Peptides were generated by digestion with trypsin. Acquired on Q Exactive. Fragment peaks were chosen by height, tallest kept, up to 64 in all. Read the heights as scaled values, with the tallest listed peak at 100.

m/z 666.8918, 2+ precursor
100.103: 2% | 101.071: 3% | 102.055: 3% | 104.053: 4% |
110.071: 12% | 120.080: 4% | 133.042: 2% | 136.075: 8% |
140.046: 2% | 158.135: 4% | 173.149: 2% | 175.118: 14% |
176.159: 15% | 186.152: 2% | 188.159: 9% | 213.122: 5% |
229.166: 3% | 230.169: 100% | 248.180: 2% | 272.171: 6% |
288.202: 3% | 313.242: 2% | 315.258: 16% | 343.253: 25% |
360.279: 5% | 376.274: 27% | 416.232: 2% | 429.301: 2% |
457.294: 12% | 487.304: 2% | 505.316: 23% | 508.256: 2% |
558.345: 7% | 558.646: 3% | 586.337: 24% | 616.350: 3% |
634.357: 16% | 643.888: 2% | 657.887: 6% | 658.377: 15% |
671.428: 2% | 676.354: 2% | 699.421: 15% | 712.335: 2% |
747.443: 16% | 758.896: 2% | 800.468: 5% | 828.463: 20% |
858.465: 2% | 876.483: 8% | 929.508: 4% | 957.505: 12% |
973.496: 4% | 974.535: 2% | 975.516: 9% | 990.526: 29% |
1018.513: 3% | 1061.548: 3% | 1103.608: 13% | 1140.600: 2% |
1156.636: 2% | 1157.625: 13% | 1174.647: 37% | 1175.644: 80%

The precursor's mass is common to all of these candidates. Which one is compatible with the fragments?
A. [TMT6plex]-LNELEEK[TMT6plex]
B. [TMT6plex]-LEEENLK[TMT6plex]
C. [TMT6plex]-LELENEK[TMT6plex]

Choice A ([TMT6plex]-LNELEEK[TMT6plex]). Matched ions (b and y): 12 for A, 4 for B and 6 for C.

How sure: 0.99
Marked peaks:
mz,ion
102.06,immonium E
230.17,cleaved tag
315.26,a1+
343.25,b1+
376.27,y1+
429.30,a2+
457.29,b2+
487.30,y2-H2O+
505.32,y2+
558.35,a3+
586.34,b3+
616.35,y3-H2O+
634.36,y3+
657.89,p-H2O++
658.38,p-NH3++
671.43,a4+
699.42,b4+
747.44,y4+
800.47,a5+
828.46,b5+
876.48,y5+
929.51,a6+
957.51,b6+
973.50,y6-NH3+
990.53,y6+